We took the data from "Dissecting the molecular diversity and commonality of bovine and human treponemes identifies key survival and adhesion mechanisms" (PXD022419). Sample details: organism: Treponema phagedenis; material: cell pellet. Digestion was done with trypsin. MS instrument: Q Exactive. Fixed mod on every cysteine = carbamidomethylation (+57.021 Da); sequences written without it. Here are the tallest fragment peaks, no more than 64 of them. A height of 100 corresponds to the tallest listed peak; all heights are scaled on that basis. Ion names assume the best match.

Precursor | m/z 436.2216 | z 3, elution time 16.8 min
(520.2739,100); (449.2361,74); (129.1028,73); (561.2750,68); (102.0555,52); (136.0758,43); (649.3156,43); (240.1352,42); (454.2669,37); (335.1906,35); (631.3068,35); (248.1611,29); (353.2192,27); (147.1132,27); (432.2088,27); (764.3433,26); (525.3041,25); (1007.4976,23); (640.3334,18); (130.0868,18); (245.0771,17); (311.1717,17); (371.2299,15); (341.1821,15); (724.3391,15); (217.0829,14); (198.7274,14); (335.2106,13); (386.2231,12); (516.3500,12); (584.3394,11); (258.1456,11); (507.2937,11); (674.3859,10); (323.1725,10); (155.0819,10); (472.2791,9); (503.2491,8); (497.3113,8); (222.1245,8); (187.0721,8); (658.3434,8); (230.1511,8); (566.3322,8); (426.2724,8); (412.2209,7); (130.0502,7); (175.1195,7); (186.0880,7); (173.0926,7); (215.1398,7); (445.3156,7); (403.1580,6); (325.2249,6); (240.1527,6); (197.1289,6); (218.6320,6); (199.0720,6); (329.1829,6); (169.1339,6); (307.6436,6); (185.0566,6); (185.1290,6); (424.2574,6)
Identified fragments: 102.0555 a1; 129.1028 y1-H2O; 130.0868 y1-NH3; 147.1132 y1; 155.0819 internal TA-H2O; 173.0926 internal TA; 186.0880 internal AN; 187.0721 internal AD; 197.1289 internal IT-H2O; 215.1398 internal IT; 217.0829 internal DE-CO; 230.1511 a2; 240.1352 b2-H2O; 245.0771 internal DE; 248.1611 y2; 258.1456 b2; 335.1906 y3; 353.2192 b3-H2O; 371.2299 b3; 432.2088 y4-NH3; 449.2361 y4; 454.2669 b4-H2O; 472.2791 b4; 503.2491 y5-NH3; 520.2739 y5; 525.3041 b5-H2O; 631.3068 y6-H2O; 640.3334 b6-H2O; 649.3156 y6; 658.3434 b6; 764.3433 y7
Peptide: EKITADEANSTK, probability 99%
PTMs: none | Formula: C53H91N15O23 | Monoisotopic mass: 1305.6412 Da | Protein: 3-hydroxybutyryl-CoA dehydrogenase (hbd, A0A0B7GU11) | Location: 55-66 | Neutral mass: 1305.643 Da | Residues the ladder does not order: E1-K2